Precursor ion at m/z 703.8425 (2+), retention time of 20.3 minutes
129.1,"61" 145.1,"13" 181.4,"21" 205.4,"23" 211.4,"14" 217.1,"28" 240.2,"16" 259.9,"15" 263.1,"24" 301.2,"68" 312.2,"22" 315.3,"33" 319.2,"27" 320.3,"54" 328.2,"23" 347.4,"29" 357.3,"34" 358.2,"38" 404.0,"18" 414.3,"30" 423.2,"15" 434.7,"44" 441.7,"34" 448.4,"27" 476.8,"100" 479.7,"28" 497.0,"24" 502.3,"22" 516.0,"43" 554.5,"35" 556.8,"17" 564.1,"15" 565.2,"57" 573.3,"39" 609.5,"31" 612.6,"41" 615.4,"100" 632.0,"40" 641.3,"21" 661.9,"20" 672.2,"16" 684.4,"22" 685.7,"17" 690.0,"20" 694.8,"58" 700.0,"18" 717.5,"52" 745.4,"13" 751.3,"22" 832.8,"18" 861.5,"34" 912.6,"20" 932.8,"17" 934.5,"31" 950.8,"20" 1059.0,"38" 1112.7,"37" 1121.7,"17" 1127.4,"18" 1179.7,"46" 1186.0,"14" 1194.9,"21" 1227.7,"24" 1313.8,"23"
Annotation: y6 (717.5); y10 (1179.7); b3 (357.3); b8 (934.5); b2-NH3 (211.4); parent-H2O^2 (694.8)
Candidates:
#1 KVEM[Oxidation]ADPM[Oxidation]VAQR - highly likely, 90%
PTMs: oxidation on M4 and oxidation on M8
Theoretical neutral mass: 1405.6694 Da
Mass error: +0.8 ppm
Explained intensity: 12%
Backbone bonds with an ion: 4 of 11
Order taken from the database: K1-V2, M4-D6, P7-M8, V9-R12

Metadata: The proteins underwent trypsin digestion. Fragmented using HCD. Expect fragment mass errors of up to 0.5 m/z.